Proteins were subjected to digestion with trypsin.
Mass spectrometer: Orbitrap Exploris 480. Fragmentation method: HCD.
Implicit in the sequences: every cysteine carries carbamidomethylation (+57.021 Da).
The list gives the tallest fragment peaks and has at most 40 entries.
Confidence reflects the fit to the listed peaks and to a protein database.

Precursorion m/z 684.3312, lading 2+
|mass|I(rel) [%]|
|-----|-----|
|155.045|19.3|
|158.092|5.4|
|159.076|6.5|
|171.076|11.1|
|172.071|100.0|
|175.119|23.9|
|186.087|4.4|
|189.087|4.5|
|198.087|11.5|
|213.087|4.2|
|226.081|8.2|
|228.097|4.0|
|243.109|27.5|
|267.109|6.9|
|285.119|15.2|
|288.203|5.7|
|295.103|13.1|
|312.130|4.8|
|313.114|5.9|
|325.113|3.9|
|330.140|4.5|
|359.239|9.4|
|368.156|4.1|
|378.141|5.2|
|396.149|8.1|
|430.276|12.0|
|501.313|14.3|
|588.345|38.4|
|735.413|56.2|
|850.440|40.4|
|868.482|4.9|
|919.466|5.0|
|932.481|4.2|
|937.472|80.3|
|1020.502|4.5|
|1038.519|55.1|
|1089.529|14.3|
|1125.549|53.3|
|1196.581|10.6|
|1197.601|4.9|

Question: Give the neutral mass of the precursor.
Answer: The m/z less the proton mass (1.00728), all multiplied by 2, is 1366.648 Da.

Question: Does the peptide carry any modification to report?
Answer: The answer is no.

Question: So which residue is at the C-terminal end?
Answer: It is arginine (R).

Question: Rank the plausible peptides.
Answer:
1) GNASTSDFSAAALR, high

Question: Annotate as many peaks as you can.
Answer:
155.045 b2-NH3
158.092 y1-NH3
159.076 int(AS)
171.076 int(ST-H2O)
172.071 b2
175.119 y1
186.087 int(NA)
189.087 int(ST)
226.081 b3-NH3
243.109 b3
288.203 y2
312.130 b4-H2O
313.114 b4-NH3
330.140 b4
359.239 y3
430.276 y4
501.313 y5
588.345 y6
735.413 y7
850.440 y8
919.466 y9-H2O
937.472 y9
1020.502 y10-H2O
1038.519 y10
1125.549 y11
1196.581 y12

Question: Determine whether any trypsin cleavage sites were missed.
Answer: No.

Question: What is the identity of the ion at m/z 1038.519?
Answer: m/z 1038.519 is assigned as y10, that is, the last 10 residues (TSDFSAAALR), charge 1+.

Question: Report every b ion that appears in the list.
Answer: b2, b3 and b4.

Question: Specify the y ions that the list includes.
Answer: y1, y2, y3, y4, y5, y6, y7, y8, y9, y10, y11 and y12.